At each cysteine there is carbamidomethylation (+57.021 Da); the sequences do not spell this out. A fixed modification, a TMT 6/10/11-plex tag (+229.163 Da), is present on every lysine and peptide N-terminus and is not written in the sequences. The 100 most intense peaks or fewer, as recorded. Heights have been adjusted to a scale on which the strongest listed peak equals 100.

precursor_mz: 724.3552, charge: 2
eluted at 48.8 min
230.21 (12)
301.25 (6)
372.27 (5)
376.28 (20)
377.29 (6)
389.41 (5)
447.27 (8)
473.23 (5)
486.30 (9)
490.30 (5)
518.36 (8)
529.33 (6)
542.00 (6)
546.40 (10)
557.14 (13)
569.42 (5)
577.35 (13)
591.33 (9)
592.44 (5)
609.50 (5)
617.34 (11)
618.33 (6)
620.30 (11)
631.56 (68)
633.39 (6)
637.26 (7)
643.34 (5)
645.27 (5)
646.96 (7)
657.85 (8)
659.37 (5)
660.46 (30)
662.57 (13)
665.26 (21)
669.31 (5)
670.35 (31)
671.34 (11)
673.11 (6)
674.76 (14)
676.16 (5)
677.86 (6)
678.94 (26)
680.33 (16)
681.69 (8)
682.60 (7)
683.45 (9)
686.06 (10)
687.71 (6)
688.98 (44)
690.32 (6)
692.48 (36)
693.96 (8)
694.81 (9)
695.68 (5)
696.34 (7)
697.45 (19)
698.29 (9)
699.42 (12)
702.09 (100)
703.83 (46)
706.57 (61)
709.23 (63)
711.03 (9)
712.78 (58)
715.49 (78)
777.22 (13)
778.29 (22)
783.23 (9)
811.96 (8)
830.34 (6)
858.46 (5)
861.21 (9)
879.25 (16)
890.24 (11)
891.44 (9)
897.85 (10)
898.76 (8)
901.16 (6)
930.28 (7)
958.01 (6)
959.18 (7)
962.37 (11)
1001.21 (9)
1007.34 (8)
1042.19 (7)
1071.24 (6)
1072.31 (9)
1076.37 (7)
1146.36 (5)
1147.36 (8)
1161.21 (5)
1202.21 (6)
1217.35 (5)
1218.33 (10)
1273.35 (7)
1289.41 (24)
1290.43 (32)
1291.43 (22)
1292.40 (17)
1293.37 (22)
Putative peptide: GCAFLTYCAR (high, 90%)
Elemental formula: C60[13C]4H99N16[15N]O17S2
Calculated monoisotopic mass: 1446.6951 Da
Matched intensity: 16%
Neutral mass: 1446.696 Da
Order not fixed by the main ion series: G1-C2, Y7-A9
Fragment annotation: b(2) = 447.27, a(3) = 490.30, b(3) = 518.36, a(4) = 637.26, b(4) = 665.26, y(5) = 670.35, y(5) 13C = 671.34, p-H2O++ = 715.49, b(5) = 778.29, y(6) = 783.23, b(6) = 879.25, y(7) = 930.28, y(8) = 1001.21, b(9) = 1273.35

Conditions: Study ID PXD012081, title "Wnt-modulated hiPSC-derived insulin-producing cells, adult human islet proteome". Sample from Homo sapiens. The digesting enzyme was trypsin. Setup: Orbitrap Fusion, CID. Expect fragment mass errors of up to 0.5 m/z.